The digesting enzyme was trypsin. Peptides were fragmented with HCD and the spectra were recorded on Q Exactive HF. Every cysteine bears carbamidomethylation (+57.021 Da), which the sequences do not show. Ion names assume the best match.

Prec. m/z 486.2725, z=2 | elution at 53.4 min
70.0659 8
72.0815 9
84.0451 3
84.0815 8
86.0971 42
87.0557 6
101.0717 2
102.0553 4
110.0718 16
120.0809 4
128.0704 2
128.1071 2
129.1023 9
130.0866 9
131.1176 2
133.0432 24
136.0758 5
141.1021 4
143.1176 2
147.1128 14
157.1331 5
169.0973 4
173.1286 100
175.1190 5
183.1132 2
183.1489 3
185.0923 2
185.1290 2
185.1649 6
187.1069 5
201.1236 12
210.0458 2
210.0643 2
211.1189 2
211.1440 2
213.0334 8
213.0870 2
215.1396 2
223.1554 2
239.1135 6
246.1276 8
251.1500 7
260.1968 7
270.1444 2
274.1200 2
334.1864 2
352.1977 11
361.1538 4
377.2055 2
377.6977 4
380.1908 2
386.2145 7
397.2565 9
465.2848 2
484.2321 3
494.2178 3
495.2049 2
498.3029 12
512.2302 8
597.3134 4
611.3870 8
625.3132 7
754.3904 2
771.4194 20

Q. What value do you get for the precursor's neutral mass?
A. A neutral mass of 970.530 Da follows from (m/z − 1.00728) × 2.

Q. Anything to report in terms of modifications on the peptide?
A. The answer is no.

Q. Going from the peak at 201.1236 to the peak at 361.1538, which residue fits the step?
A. The gap is 160.0302, which matches cysteine (C) with carbamidomethylation, residue mass 160.0306.

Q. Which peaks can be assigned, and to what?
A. [(147.11, "y1"), (260.20, "y2"), (397.26, "y3"), (498.30, "y4"), (611.39, "y5"), (771.42, "y6"), (386.21, "y6^2"), (201.12, "b2"), (361.15, "b3"), (129.10, "y1-H2O"), (130.09, "y1-NH3"), (754.39, "y6-NH3"), (377.21, "y6-H2O^2"), (377.70, "y6-NH3^2"), (183.11, "b2-H2O"), (173.13, "a2"), (211.12, "internal-TH-CO"), (215.14, "internal-IT"), (223.16, "internal-HL-CO"), (239.11, "internal-TH"), (246.13, "internal-LC-CO"), (251.15, "internal-HL"), (274.12, "internal-LC"), (334.19, "internal-ITH-H2O"), (352.20, "internal-ITH"), (465.28, "internal-ITHL"), (512.23, "internal-CITH"), (84.08, "immonium K-NH3"), (86.10, "immonium L/I"), (110.07, "immonium H"), (133.04, "immonium C(cam)")]

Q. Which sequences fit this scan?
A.
#1 SLCITHLK [0.99]

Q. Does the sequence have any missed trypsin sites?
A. No site was missed.

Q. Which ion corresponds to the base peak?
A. m/z: 173.1286 | Ion: a2 | Description: the first 2 residues (SL), charge 1+, minus CO